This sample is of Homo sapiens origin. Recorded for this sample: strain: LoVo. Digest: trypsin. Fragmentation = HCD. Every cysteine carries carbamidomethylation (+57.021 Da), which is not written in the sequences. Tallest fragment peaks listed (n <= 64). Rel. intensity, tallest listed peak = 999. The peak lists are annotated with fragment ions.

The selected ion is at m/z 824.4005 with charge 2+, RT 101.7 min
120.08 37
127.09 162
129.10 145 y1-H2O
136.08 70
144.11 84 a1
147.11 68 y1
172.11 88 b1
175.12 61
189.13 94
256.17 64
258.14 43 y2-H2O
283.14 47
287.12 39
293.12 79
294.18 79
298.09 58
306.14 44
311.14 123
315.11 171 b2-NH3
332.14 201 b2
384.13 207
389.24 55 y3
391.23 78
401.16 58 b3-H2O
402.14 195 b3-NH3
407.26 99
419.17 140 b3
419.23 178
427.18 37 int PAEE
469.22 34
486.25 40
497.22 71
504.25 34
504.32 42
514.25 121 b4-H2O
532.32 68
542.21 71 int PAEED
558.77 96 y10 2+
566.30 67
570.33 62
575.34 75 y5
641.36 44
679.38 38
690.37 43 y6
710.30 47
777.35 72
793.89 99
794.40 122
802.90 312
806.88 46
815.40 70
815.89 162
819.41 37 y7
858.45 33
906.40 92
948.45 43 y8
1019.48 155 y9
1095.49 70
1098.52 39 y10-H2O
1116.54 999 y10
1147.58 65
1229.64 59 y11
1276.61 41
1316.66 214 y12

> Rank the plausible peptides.
[Carbamyl]-KCSLPAEEDSVLEK (98%)

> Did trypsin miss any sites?
Total missed: 1 (after K1).

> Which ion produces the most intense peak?
For m/z 1116.54, the assignment is y10: the last 10 residues (PAEEDSVLEK), charge 1+.

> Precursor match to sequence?
The theoretical m/z is 824.3984, which gives an error of +2.6 ppm.

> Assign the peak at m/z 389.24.
For m/z 389.24, the assignment is y3: the last 3 residues (LEK), charge 1+.